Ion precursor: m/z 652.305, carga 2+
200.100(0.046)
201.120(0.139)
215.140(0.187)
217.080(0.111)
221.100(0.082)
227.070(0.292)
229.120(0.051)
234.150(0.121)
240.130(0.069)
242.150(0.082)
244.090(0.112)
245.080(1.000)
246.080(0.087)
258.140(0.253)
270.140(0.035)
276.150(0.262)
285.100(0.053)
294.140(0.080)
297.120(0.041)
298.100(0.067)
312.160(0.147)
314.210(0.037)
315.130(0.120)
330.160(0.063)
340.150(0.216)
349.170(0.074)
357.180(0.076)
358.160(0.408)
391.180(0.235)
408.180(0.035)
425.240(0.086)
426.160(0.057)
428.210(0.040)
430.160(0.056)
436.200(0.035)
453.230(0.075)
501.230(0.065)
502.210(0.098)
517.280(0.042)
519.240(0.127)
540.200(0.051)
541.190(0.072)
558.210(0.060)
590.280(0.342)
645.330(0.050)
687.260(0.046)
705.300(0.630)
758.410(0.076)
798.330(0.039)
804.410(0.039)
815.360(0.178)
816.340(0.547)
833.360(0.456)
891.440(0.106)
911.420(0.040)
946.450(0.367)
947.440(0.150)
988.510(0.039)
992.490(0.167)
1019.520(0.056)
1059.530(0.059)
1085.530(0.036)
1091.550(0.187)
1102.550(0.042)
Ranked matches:
* EDLLQDAQDEK (confidence 0.99)
PTMs: none
Molecular formula: C53H86N14O24
Intensity explained: 68%
Backbone bonds with an ion: 8 of 10
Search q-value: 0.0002
Observed mass: 1302.595 Da
Order not fixed by the main ion series: E1-D2, E10-K11
Annotated peaks:
b2+ 245.08
y6+ 705.30
y7-NH3+ 816.34
y7+ 833.36
b3+ 358.16
y8+ 946.45
y5+ 590.28
b2-H2O+ 227.07
y2+ 276.15
y2-H2O+ 258.14
y3+ 391.18
b3-H2O+ 340.15
y7-H2O+ 815.36
y4+ 519.24
int. QDA 315.13
int. QD 244.09
a2+ 217.08
y4-NH3+ 502.21
int. LQ 242.15
b4-H2O+ 453.23
y4-H2O+ 501.23
a3+ 330.16
y9+ 1059.53
int. DL 229.12
int. LQDA 428.21
y7-H2O++ 408.18

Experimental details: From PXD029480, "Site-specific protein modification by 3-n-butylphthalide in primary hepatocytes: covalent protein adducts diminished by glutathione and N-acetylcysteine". Sample organism: Rattus norvegicus. The digesting enzyme was trypsin. Instrument = Q Exactive HF-X.